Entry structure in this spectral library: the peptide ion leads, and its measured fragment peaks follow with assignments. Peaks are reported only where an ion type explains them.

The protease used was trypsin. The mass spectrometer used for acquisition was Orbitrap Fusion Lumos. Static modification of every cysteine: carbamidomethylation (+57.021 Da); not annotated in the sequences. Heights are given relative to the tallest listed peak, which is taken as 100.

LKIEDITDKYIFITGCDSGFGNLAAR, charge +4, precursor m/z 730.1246
120.081 56 [immonium F]
133.043 8 [immonium C(cam)]
136.075 5 [immonium Y]
158.091 2 [y1-NH3]
175.119 12 [y1]
177.102 7 [int. GF-CO]
187.143 3 [int. IT-CO]
205.098 3 [int. GF]
215.137 2 [int. IT]
218.060 3 [int. GC]
233.164 8 [int. IF-CO]
242.185 12 [b2]
246.155 9 [y2]
261.160 5 [int. IF]
276.064 5 [int. CD]
285.155 2 [int. GNL]
317.192 24 [y3]
319.140 3 [int. FGN]
333.086 4 [int. GCD]
355.270 4 [b3]
358.163 3 [int. IED]
430.275 16 [y4]
434.132 8 [int. TGCD]
484.318 3 [b4]
520.282 2 [b9-NH3++]
544.319 18 [y5]
599.338 6 [b5]
601.341 100 [y6]
712.431 12 [b6]
748.407 27 [y7]
805.430 47 [y8]
813.477 3 [b7]
875.440 3 [y9-NH3]
892.464 21 [y9]
928.494 4 [b8]
1007.489 17 [y10]
1013.521 3 [b17++]
1056.590 3 [b9]
1219.663 7 [b10]
1224.529 2 [y12]
1304.749 7 [a11]
1332.737 11 [b11]
1479.812 18 [b12]
Probability: 98%